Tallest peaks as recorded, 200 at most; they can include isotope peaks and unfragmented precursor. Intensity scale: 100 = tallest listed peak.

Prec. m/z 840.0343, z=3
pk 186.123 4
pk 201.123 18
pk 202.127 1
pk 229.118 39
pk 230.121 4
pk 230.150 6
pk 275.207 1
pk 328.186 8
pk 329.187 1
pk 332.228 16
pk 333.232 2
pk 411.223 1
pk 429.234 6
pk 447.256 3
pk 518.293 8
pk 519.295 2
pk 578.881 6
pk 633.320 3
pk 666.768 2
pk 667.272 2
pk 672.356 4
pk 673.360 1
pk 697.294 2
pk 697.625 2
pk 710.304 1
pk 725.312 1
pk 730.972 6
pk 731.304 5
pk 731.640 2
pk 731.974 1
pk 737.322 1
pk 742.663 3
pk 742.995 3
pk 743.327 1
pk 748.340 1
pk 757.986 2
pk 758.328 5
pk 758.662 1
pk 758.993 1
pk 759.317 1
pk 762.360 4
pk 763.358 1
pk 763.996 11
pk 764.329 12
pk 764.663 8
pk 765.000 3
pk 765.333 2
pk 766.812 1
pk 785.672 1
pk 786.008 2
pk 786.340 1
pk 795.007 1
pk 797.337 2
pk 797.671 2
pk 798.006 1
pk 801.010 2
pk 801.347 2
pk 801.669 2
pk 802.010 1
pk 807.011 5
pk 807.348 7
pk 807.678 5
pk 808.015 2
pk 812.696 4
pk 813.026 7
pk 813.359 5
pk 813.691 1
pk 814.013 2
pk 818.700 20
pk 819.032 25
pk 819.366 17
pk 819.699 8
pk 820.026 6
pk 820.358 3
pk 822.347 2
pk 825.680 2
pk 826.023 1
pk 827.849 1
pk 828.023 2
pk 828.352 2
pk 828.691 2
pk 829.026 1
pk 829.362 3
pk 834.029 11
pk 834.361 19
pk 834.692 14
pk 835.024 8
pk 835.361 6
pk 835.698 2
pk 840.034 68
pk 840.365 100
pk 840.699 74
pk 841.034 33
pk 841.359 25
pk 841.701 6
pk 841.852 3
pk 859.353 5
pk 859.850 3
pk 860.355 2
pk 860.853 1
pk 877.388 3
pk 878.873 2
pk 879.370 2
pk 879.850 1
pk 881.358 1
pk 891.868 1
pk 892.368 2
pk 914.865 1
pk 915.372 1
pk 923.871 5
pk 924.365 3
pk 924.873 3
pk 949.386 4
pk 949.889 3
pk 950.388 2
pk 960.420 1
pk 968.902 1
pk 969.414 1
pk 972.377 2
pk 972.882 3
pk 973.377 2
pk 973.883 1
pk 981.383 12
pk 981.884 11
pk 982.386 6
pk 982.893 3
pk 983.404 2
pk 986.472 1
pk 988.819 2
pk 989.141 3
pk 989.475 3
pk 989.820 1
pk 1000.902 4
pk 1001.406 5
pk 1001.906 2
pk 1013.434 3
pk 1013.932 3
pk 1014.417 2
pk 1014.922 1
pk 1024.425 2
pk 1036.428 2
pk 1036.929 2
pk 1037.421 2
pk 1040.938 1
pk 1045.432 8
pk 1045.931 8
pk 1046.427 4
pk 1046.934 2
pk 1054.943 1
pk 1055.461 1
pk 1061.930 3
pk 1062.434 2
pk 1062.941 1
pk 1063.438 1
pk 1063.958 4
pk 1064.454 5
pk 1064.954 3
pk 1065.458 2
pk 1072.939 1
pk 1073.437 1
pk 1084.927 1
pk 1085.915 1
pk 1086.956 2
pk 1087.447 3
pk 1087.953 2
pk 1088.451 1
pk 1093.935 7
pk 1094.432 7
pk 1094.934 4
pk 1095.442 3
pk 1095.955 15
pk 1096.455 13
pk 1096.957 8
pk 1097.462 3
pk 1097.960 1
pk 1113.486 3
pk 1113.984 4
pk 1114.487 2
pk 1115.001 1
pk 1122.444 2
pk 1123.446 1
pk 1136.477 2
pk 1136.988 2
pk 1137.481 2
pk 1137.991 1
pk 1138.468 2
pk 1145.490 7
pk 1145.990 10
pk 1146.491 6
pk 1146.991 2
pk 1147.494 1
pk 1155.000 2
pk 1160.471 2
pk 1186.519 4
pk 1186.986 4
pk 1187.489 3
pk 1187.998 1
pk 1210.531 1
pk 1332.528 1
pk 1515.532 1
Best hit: unknown
Observed mass: 2517.081 Da

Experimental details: The biological source of the sample is Arabidopsis thaliana. Sample details: material: seedling nuclei; time: 10 days old; genotype: DEK3-GFP wild type; treatment: GFP immunoprecipitation; extract: anti-GFP pull-down of cross-linked nuclear extract. enzyme=trypsin. The instrument in this experiment was Q Exactive; ions were fragmented by HCD.